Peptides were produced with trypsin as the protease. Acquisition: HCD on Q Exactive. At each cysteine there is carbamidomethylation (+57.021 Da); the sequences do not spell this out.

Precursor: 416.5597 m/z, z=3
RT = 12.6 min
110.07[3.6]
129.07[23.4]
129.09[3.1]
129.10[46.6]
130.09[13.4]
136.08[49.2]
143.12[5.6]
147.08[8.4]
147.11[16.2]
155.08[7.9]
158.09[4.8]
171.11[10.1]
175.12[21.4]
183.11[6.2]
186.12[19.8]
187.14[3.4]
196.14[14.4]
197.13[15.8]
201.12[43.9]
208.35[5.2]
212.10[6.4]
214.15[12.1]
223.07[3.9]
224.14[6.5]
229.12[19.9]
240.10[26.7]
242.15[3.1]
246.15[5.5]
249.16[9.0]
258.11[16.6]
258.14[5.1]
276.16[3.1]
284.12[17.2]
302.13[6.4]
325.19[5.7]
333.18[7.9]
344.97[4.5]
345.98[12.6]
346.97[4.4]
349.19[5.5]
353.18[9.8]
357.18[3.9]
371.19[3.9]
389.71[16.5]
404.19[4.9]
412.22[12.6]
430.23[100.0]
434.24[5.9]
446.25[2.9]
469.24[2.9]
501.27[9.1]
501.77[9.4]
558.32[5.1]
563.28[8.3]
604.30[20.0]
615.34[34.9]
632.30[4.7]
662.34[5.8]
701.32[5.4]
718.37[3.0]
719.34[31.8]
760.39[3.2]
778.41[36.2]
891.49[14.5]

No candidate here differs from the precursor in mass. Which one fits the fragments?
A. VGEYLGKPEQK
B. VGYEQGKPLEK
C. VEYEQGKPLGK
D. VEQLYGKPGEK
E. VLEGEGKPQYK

D, peptide VEQLYGKPGEK. Matched ions (b and y): 2 for A, 2 for B, 2 for C, 12 for D and 1 for E.

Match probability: 0.99
Assigned peaks: 147.11 -> y1, 276.16 -> y2, 333.18 -> y3, 430.23 -> y4, 558.32 -> y5, 615.34 -> y6, 778.41 -> y7, 389.71 -> y7 2+, 891.49 -> y8, 446.25 -> y8 2+, 229.12 -> b2, 357.18 -> b3, 129.10 -> y1-H2O, 130.09 -> y1-NH3, 258.14 -> y2-H2O, 412.22 -> y4-H2O, 760.39 -> y7-H2O, 501.27 -> y9-H2O 2+, 501.77 -> y9-NH3 2+, 201.12 -> a2, 155.08 -> int(PG), 186.12 -> int(GK), 214.15 -> int(QL-CO), 240.10 -> int(EQ-H2O), 242.15 -> int(QL), 258.11 -> int(EQ), 284.12 -> int(PGE), 349.19 -> int(YGK), 353.18 -> int(EQL-H2O), 371.19 -> int(EQL), 136.08 -> immonium Y